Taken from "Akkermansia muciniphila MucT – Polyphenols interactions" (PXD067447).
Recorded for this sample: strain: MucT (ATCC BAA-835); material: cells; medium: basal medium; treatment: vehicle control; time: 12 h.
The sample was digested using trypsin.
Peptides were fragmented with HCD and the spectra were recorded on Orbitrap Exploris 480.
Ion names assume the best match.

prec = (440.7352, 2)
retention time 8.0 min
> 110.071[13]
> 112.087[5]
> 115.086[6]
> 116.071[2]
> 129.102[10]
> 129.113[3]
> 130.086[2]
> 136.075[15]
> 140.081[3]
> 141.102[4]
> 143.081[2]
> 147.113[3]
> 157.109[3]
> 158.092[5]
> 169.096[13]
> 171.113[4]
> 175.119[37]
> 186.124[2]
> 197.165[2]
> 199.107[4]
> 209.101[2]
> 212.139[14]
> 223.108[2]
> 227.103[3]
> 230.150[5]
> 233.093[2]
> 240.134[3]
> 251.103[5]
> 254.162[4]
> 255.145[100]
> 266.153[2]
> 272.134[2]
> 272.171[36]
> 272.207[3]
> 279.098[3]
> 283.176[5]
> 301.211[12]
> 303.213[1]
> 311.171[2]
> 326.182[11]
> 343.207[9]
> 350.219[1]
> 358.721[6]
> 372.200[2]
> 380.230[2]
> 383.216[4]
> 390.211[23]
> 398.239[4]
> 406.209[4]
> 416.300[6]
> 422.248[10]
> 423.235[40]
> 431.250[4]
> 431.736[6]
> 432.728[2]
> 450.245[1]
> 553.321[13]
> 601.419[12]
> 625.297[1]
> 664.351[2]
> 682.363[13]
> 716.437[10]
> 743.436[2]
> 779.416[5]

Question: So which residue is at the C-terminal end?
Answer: R, that is, arginine.

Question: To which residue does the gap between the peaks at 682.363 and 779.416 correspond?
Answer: The interval measures 97.053 and matches proline (P), residue mass 97.053.

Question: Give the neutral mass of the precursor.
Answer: Neutral mass = 2 × (m/z − 1.00728) = 879.456 Da.

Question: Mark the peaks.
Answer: 175.12 [y1 +R], 383.22 [y3 +HA], 553.32 [y5 +GL], 682.36 [y6 +E], 779.42 [y7 +P], 390.21 [y7++], 199.11 [b2 +TP], 157.11 [y1-H2O], 158.09 [y1-NH3], 664.35 [y6-H2O], 171.11 [a2], 110.07 [H immonium], 112.09 [R-NH3 immonium], 129.11 [R immonium]

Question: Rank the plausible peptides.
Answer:
1. TPEGLHAR, probability 0.99